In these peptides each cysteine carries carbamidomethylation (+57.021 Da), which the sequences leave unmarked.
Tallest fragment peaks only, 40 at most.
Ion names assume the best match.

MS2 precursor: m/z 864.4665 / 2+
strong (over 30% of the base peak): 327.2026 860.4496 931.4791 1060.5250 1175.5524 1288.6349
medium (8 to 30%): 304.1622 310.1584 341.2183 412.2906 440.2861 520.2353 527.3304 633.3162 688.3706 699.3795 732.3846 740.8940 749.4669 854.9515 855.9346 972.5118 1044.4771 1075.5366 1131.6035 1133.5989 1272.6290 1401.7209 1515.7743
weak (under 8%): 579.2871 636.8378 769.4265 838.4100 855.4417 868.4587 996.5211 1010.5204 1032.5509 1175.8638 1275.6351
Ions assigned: 304.1622 [y2]; 327.2026 [b3]; 341.2183 [internal-NLL]; 412.2906 [a4]; 440.2861 [b4]; 520.2353 [y4]; 633.3162 [y5]; 732.3846 [y6]; 855.4417 [p-18^2]; 855.9346 [p-17^2]; 860.4496 [y7]; 931.4791 [y8]; 996.5211 [b9]; 1060.5250 [y9]; 1175.5524 [y10]; 1288.6349 [y11]; 1401.7209 [y12]; 1515.7743 [y13]
Suggested sequence: LVNLLDEAQVISEER
Confidence: good, 90%
Molecular formula: C74H126N20O27
Calculated mass: 1726.9101 Da
Error: +4.8 ppm
Bonds covered: 11 of 14
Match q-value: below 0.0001
Protein: non-specific serine/threonine protein kinase (BHS09_22560, A0AAE6G2M3)
Position in protein: 125-139
Residues whose order the peaks leave open: L1-V2, S12-E13, E14-R15

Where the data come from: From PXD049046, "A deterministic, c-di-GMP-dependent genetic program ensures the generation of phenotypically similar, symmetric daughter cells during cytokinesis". The analysed material came from Myxococcus xanthus. Conditions of this sample: material: cells; treatment: biotin 100 µM and cephalexin 35 µg/ml; time: 4 h; medium: 1% CTT liquid medium; extract: streptavidin enrichment of biotinylated proteins, on-bead tryptic digest. Digestion: trypsin. Mass spectrometer: Orbitrap Exploris 480. Fragmentation method: HCD.